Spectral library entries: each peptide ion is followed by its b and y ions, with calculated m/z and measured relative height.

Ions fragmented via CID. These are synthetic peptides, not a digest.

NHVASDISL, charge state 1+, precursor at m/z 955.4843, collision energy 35
332.218 <1>[y3]  351.178 <148>[b3]  422.215 <110>[b4]  447.245 <1>[y4]  509.247 <49>[b5]
534.277 <6>[y5]  605.314 <16>[y6]  624.274 <331>[b6]  704.383 <52>[y7]  737.358 <999>[b7]
824.390 <329>[b8]  841.441 <47>[y8]

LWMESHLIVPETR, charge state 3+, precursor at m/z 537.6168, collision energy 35
175.119 <4>[y1]  251.635 <82>[y4++]  276.167 <48>[y2]  300.171 <185>[b2]  301.169 <43>[y5++]
357.711 <4>[y6++]  392.676 <10>[b6++]  405.209 <18>[y3]  414.253 <11>[y7++]  431.211 <9>[b3]
449.218 <22>[b7++]  482.782 <8>[y8++]  502.262 <290>[y4]  505.760 <80>[b8++]  526.298 <47>[y9++]
555.294 <398>[b9++]  560.254 <3>[b4]  590.820 <71>[y10++]  601.330 <219>[y5]  603.821 <10>[b10++]
656.340 <999>[y11++]  714.414 <44>[y6]  749.380 <97>[y12++]  784.345 <11>[b6]  827.499 <9>[y7]
897.429 <28>[b7]  1010.513 <65>[b8]  1109.581 <40>[b9]

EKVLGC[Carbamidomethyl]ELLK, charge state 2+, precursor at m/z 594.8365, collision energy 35
258.145 <137>[b2]  260.197 <45>[y2]  331.681 <1>[y5++]  357.213 <351>[b3]  373.281 <53>[y3]
416.733 <1>[y7++]  465.242 <7>[b8++]  470.297 <194>[b4]  502.324 <47>[y4]  521.784 <6>[b9++]
527.319 <14>[b5]  530.315 <209>[y9++]  662.354 <106>[y5]  687.349 <17>[b6]  719.376 <980>[y6]
816.392 <37>[b7]  832.460 <999>[y7]  929.476 <40>[b8]  931.528 <791>[y8]  1042.560 <113>[b9]
1059.623 <4>[y9]

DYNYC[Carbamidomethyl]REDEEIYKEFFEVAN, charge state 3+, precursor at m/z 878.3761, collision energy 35
279.098 <4>[b2]  303.166 <10>[y3]  393.140 <9>[b3]  432.209 <17>[y4]  492.245 <7>[y8++]
501.193 <9>[b7++]  556.204 <12>[b4]  573.777 <12>[y9++]  579.277 <28>[y5]  623.227 <20>[b9++]
630.319 <16>[y10++]  687.749 <52>[b10++]  694.840 <22>[y11++]  716.234 <27>[b5]  726.346 <38>[y6]
744.291 <125>[b11++]  759.362 <28>[y12++]  825.822 <82>[b12++]  855.388 <59>[y7]  881.396 <1>[y14++]
889.870 <23>[b13++]  954.391 <77>[b14++]  959.447 <14>[y15++]  983.483 <23>[y8]  1001.378 <29>[b7]
1027.925 <380>[b15++]  1039.462 <45>[y16++]  1101.460 <337>[b16++]  1116.405 <38>[b8]  1120.994 <26>[y17++]
1146.547 <80>[y9]  1165.981 <999>[b17++]  1178.015 <30>[y18++]  1215.515 <358>[b18++]  1245.448 <15>[b9]
1251.034 <76>[b19++]  1259.547 <19>[y19++]  1259.631 <19>[y10]  1374.490 <19>[b10]  1388.673 <2>[y11]
1487.574 <20>[b11]  1517.716 <4>[y12]  1650.638 <16>[b12]  1778.733 <1>[b13]

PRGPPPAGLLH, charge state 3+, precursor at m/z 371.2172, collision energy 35
127.584 <10>[b2++]  156.077 <72>[y1]  156.095 <72>[b3++]  191.626 <8>[y3++]  204.621 <166>[b4++]
220.137 <6>[y4++]  253.148 <999>[b5++]  254.161 <67>[b2]  269.161 <31>[y2]  301.674 <609>[b6++]
304.182 <77>[y6++]  311.183 <64>[b3]  337.193 <470>[b7++]  352.708 <146>[y7++]  365.703 <55>[b8++]
382.245 <22>[y3]  401.235 <18>[y8++]  408.235 <131>[b4]  422.245 <55>[b9++]  429.745 <12>[y9++]
439.266 <381>[y4]  478.787 <37>[b10++]  505.288 <44>[b5]  507.796 <9>[y10++]  510.303 <404>[y5]
607.356 <502>[y6]  673.378 <4>[b7]  704.409 <12>[y7]  730.399 <3>[b8]  843.484 <8>[b9]

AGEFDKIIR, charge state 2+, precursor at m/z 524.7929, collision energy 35
175.119 <193>[y1]  258.108 <193>[b3]  265.195 <43>[y4++]  288.203 <280>[y2]  322.708 <23>[y5++]
381.195 <2>[b7++]  396.242 <657>[y6++]  401.287 <426>[y3]  405.177 <63>[b4]  460.764 <392>[y7++]
489.274 <999>[y8++]  520.204 <2>[b5]  529.382 <354>[y4]  644.409 <668>[y5]  648.299 <63>[b6]
761.383 <173>[b7]  791.477 <631>[y6]  874.467 <276>[b8]  920.520 <90>[y7]  977.541 <24>[y8]

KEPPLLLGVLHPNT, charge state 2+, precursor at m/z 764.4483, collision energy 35
234.108 <7>[y2]  258.145 <9>[b2]  331.161 <92>[y3]  355.198 <11>[b3]  369.201 <8>[y7++]
396.255 <12>[b7++]  452.250 <6>[b4]  468.220 <26>[y4]  474.300 <8>[b9++]  482.285 <11>[y9++]
565.334 <20>[b5]  581.304 <42>[y5]  587.353 <30>[y11++]  599.371 <60>[b11++]  635.880 <999>[y12++]
647.898 <84>[b12++]  678.419 <49>[b6]  680.373 <36>[y6]  700.401 <81>[y13++]  704.919 <279>[b13++]
737.394 <225>[y7]  791.503 <49>[b7]  848.524 <16>[b8]  850.478 <77>[y8]  947.592 <31>[b9]
963.562 <41>[y9]  1060.677 <53>[b10]  1076.646 <21>[y10]  1173.699 <33>[y11]  1197.735 <158>[b11]
1270.752 <109>[y12]  1294.788 <15>[b12]  1399.794 <18>[y13]  1408.831 <4>[b13]

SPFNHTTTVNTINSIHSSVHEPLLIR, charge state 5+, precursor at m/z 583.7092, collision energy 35
175.119 <10>[y1]  185.092 <17>[b2]  201.147 <14>[y3++]  288.203 <18>[y2]  292.135 <8>[b5++]
293.180 <6>[y7+++]  306.216 <120>[y5++]  326.203 <11>[y8+++]  332.160 <15>[b3]  342.659 <49>[b6++]
355.213 <13>[y9+++]  384.224 <56>[y10+++]  393.182 <26>[b7++]  401.287 <35>[y3]  429.910 <35>[y11+++]
439.266 <29>[y7++]  443.706 <53>[b8++]  446.203 <14>[b4]  467.605 <31>[y12+++]  488.801 <14>[y8++]
493.241 <134>[b9++]  496.616 <49>[y13+++]  514.371 <24>[y4]  532.317 <43>[y9++]  534.630 <54>[y14+++]
572.325 <472>[y15+++]  575.833 <30>[y10++]  600.786 <45>[b11++]  606.007 <186>[y16+++]  611.424 <186>[y5]
644.022 <999>[y17+++]  644.362 <999>[y11++]  646.982 <67>[b18+++]  657.328 <10>[b12++]  677.044 <117>[y18+++]
700.904 <38>[y12++]  710.727 <152>[y19+++]  740.466 <43>[y6]  744.410 <146>[y20+++]  744.420 <146>[y13++]
757.865 <32>[b14++]  768.705 <119>[b21+++]  778.092 <21>[y21+++]  785.358 <33>[b7]  801.442 <223>[y14++]
838.751 <9>[b23+++]  857.984 <61>[y15++]  861.793 <8>[y23+++]  882.937 <5>[b16++]  886.405 <40>[b8]
908.507 <24>[y16++]  926.453 <2>[b17++]  965.529 <22>[y17++]  969.969 <8>[b18++]  985.474 <28>[b9]
1015.063 <2>[y18++]  1019.503 <21>[b19++]  1099.517 <6>[b10]  1150.658 <2>[y10]  1152.554 <2>[b21++]
1313.648 <1>[b12]

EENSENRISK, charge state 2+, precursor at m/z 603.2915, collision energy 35
234.145 <192>[y2]  259.092 <84>[b2]  373.135 <308>[b3]  417.227 <151>[y7++]  430.181 <324>[b7++]
460.167 <135>[b4]  474.249 <645>[y8++]  486.723 <188>[b8++]  503.330 <72>[y4]  530.239 <659>[b9++]
538.770 <999>[y9++]  589.210 <924>[b5]  617.373 <316>[y5]  703.253 <59>[b6]  746.416 <77>[y6]
833.448 <271>[y7]  859.354 <128>[b7]  947.490 <269>[y8]  972.438 <331>[b8]  1059.470 <323>[b9]
1076.533 <55>[y9]

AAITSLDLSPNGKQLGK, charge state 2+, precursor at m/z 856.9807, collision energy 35
256.166 <6>[b3]  317.218 <66>[y3]  357.213 <33>[b4]  421.248 <1>[y8++]  444.245 <60>[b5]
445.277 <72>[y4]  521.306 <58>[y10++]  557.329 <71>[b6]  573.372 <34>[y5]  578.820 <43>[y11++]
630.393 <109>[y6]  634.846 <24>[b13++]  635.362 <79>[y12++]  672.356 <231>[b7]  678.878 <180>[y13++]
698.875 <64>[b14++]  729.402 <350>[y14++]  744.436 <89>[y7]  755.417 <23>[b15++]  783.928 <113>[b16++]
785.440 <248>[b8]  785.944 <248>[y15++]  821.462 <109>[y16++]  841.489 <999>[y8]  872.472 <100>[b9]
928.521 <749>[y9]  969.525 <6>[b10]  1041.605 <596>[y10]  1083.568 <13>[b11]  1140.589 <18>[b12]
1156.632 <544>[y11]  1268.684 <71>[b13]  1269.716 <195>[y12]  1356.748 <158>[y13]  1396.743 <117>[b14]
1457.796 <91>[y14]  1509.827 <187>[b15]  1566.849 <64>[b16]  1570.880 <6>[y15]

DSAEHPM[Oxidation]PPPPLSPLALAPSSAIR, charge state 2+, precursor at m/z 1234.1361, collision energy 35
359.240 <2>[y3]  446.272 <13>[y4]  533.304 <11>[y5]  540.205 <255>[b5]  630.357 <179>[y6]
637.258 <37>[b6]  643.298 <11>[b12++]  648.388 <4>[y13++]  686.814 <18>[b13++]  701.394 <89>[y7]
735.340 <16>[b14++]  745.440 <86>[y15++]  784.293 <341>[b7]  793.967 <67>[y16++]  814.478 <37>[y8]
827.401 <14>[b16++]  842.493 <708>[y17++]  881.346 <18>[b8]  883.943 <27>[b17++]  885.515 <51>[y9]
919.461 <26>[b18++]  964.537 <111>[y19++]  978.399 <19>[b9]  998.599 <53>[y10]  1011.504 <32>[b20++]
1033.067 <95>[y20++]  1055.020 <34>[b21++]  1075.451 <40>[b10]  1090.538 <74>[b22++]  1095.652 <199>[y11]
1097.588 <100>[y21++]  1133.107 <69>[y22++]  1147.080 <93>[b23++]  1172.504 <47>[b11]  1176.623 <599>[y23++]
1182.684 <122>[y12]  1285.588 <45>[b12]  1295.768 <24>[y13]  1372.620 <25>[b13]  1392.821 <85>[y14]
1469.673 <4>[b14]  1489.874 <148>[y15]  1582.757 <14>[b15]  1586.927 <206>[y16]  1653.794 <20>[b16]
1683.979 <999>[y17]  1766.878 <74>[b17]  1831.015 <24>[y18]  1837.915 <60>[b18]  1928.067 <333>[y19]
1934.968 <4>[b19]